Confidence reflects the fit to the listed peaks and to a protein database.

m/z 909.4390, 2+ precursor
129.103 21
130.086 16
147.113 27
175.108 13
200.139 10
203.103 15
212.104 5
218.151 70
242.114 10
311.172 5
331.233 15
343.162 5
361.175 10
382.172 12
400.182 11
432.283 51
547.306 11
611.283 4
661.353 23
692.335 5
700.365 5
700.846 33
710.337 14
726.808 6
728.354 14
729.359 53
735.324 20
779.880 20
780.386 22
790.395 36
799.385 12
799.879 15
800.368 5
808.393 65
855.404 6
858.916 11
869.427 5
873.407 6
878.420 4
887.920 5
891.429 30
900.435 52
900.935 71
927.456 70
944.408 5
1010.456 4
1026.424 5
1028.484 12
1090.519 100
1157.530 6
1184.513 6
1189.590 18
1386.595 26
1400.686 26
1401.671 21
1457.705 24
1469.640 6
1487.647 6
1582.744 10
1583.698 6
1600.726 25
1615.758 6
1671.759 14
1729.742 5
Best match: TTGTGPNVYHENDTIAK
Reliability: confident, 99%
Error: +2.4 ppm | Share of listed intensity explained: 90% | Bonds covered: 15 of 16 | Taxon: Homo sapiens | Measured neutral mass: 1816.863 Da | Residues whose order the peaks leave open: P6-N7
Peak identities: {"1090.519": "y9", "900.935": "precursor-H2O^2 M+1", "218.151": "y2", "927.456": "y8", "808.393": "y15^2", "729.359": "y13^2", "900.435": "precursor-H2O^2", "432.283": "y4", "790.395": "y7", "700.846": "y12^2", "891.429": "b9", "147.113": "y1", "1386.595": "b13", "1400.686": "y12", "1600.726": "b15", "1457.705": "y13", "661.353": "y6", "780.386": "y14^2 M+1", "129.103": "y1-H2O", "779.880": "y14^2", "735.324": "b14-H2O^2", "1189.590": "y10", "130.086": "y1-NH3", "203.103": "b2", "331.233": "y3", "799.879": "y15-NH3^2", "1671.759": "b16", "728.354": "b8", "175.108": "a2", "1028.484": "b10", "799.385": "y15-H2O^2", "547.306": "y5", "400.182": "b5-H2O", "858.916": "y16^2", "200.139": "y2-H2O", "361.175": "b4", "242.114": "b3-H2O", "1487.647": "b14", "1469.640": "b14-H2O", "1157.530": "b11", "1583.698": "b15-NH3", "873.407": "b9-H2O", "692.335": "y12-NH3^2", "311.172": "internal PNV", "343.162": "b4-H2O", "700.365": "a8", "212.104": "internal PN", "611.283": "b7-H2O"}

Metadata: The sample comes from Homo sapiens. Fragmented by HCD.